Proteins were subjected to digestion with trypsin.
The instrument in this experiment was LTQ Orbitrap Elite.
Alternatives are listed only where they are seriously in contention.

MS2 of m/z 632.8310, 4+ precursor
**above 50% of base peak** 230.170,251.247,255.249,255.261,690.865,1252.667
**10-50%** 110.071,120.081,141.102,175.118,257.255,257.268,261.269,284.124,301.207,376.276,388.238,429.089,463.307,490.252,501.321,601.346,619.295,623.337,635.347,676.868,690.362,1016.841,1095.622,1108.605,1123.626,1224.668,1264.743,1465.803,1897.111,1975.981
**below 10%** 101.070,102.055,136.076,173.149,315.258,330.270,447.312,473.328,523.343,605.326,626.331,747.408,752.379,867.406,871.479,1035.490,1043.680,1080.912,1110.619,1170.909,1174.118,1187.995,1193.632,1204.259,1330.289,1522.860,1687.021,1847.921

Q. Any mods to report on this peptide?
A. Yes. Modification list: a TMT 6/10/11-plex tag on the N-terminus, a TMT 6/10/11-plex tag on K5, carbamidomethylation on C13 and a TMT 6/10/11-plex tag on K15.

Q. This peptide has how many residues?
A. It has 15 residues.

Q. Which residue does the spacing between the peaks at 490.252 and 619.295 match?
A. The residue mass of glutamate (E) is 129.043, which matches the gap of 129.043.

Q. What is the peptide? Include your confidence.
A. [TMT6plex]-MEEFK[TMT6plex]EQLPADEC[Carbamidomethyl]SK[TMT6plex] - high

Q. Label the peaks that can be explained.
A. 101.070 Imm-Q | 102.055 Imm-E | 120.081 Imm-F | 230.170 tag ion | 284.124 internal PAD | 376.276 y(1) | 463.307 y(2) | 490.252 b(2) | 605.326 y(3)-H2O | 619.295 b(3) | 623.337 y(3) | 690.865 b(7)++ | 747.408 b(8)++ | 752.379 y(4) | 867.406 y(5) | 1035.490 y(7) | 1095.622 a(5) | 1123.626 b(5) | 1224.668 a(6) | 1252.667 b(6)

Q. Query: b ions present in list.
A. b2, b3, b5, b6, b7 and b8.